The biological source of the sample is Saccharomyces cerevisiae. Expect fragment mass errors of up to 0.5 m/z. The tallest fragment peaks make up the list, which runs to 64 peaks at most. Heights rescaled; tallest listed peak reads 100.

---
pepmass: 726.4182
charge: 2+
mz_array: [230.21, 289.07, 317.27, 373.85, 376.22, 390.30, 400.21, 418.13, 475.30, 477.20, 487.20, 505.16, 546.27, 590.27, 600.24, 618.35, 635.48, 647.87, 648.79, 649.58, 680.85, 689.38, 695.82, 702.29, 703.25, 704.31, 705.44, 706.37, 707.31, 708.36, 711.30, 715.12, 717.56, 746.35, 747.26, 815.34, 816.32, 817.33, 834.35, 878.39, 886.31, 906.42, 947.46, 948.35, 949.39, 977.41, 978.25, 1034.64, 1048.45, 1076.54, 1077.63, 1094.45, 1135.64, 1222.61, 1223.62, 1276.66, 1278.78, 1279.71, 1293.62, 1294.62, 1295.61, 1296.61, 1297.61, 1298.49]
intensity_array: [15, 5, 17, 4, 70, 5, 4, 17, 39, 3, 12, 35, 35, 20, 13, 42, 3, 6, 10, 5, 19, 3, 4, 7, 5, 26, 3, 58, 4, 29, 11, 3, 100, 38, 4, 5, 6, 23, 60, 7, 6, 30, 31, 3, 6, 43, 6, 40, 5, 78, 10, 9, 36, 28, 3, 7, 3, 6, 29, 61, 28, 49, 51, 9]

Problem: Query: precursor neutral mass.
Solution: The calculation (m/z − 1.00728) × 2 returns 1450.822 Da.

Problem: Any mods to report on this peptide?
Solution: Yes (a TMT 6/10/11-plex tag on the N-terminus, carbamidomethylation on C6 and a TMT 6/10/11-plex tag on K9).

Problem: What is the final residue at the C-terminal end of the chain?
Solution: Residue: lysine (K).

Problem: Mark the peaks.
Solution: 289.07: a1, 317.27: b1, 376.22: y1, 390.30: a2, 400.21: b2-H2O, 418.13: b2, 475.30: y2, 477.20: a3, 487.20: b3-H2O, 505.16: b3, 546.27: y3, 590.27: a4, 600.24: b4-H2O, 618.35: b4, 689.38: y4-NH3, 706.37: y4, 707.31: y4 iso1, 717.56: p-H2O++, 746.35: b5, 747.26: b5 iso1, 816.32: y5-H2O, 817.33: y5-NH3, 834.35: y5, 878.39: a6, 906.42: b6, 947.46: y6, 948.35: y6 iso1, 949.39: a7, 977.41: b7, 978.25: b7 iso1, 1034.64: y7, 1048.45: a8, 1076.54: b8, 1077.63: b8 iso1, 1135.64: y8

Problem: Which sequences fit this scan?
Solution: [TMT6plex]-STSIQC[Carbamidomethyl]AVK[TMT6plex] (99%)

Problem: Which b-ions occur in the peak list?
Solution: b1, b2, b3, b4, b5, b6, b7 and b8.

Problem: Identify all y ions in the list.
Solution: y1, y2, y3, y4, y5, y6, y7 and y8.

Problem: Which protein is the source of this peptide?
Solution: rRNA biogenesis protein RRP5 (RRP5, Q05022), residues 256 to 264.

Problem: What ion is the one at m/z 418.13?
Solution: Ion b2 is the peak at m/z 418.13: the first 2 residues (ST), charge 1+.